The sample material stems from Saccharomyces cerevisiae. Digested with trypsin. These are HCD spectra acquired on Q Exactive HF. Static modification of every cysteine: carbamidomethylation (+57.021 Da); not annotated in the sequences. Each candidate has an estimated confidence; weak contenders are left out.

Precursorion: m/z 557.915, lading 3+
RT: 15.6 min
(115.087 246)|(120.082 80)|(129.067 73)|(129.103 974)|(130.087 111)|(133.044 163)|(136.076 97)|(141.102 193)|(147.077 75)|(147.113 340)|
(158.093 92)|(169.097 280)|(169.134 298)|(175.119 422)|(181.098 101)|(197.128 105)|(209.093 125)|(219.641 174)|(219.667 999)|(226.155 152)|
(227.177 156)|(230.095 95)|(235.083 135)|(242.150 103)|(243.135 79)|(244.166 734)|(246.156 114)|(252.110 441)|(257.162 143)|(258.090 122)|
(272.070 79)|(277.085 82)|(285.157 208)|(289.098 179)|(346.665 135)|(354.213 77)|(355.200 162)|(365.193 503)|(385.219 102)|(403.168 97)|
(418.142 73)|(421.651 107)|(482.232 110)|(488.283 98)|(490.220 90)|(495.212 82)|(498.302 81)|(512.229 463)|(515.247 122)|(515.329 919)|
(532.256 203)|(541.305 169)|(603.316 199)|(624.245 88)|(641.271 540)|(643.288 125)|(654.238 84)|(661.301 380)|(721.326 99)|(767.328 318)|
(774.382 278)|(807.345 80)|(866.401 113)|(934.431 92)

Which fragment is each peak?
147.113 y1 +K
244.166 y2 +P
532.256 y4 +CQ
661.301 y5 +E
774.382 y6 +I
252.110 b2 +NH
365.193 b3 +I
512.229 b4 +M[Oxidation]
641.271 b5 +E
129.103 y1-H2O
130.087 y1-NH3
226.155 y2-H2O
354.213 y3-H2O
355.200 y3-NH3
643.288 y5-H2O
235.083 b2-NH3
624.245 b5-NH3
403.168 int(CIE)
418.142 int(ECQ)
133.044 imm. C(cam)

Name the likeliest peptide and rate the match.
NHIM[Oxidation]EPCIECQPK
Probability: 0.99
Could also be: none

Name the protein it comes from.
RING-box protein HRT1 (HRT1, Q08273), residues 60 to 72.